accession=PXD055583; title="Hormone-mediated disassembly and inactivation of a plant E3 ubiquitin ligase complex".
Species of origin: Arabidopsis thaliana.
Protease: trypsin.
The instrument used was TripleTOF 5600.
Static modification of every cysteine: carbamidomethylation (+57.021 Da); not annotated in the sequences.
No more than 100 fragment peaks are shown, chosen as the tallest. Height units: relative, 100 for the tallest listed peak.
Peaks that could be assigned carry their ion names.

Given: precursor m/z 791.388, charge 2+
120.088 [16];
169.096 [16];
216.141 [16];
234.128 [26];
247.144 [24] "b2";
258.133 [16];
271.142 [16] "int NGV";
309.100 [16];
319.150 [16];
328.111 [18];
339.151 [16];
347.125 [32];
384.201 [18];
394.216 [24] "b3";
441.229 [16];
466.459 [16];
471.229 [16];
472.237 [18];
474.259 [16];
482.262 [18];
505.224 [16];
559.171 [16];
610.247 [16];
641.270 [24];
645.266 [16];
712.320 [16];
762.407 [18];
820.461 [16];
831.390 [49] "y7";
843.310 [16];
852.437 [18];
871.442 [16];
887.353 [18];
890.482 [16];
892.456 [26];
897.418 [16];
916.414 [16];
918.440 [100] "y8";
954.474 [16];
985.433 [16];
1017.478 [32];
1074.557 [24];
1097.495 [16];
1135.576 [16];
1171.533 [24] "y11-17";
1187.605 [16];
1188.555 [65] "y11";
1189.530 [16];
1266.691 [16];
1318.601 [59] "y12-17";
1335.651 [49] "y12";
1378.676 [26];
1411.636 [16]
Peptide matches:
1. VFFNGVSPTHYEGK 0.90
Chemical formula: C74H104N18O21 | Calculated monoisotopic mass: 1580.7623 Da | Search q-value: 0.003 | Measured neutral mass: 1580.761 Da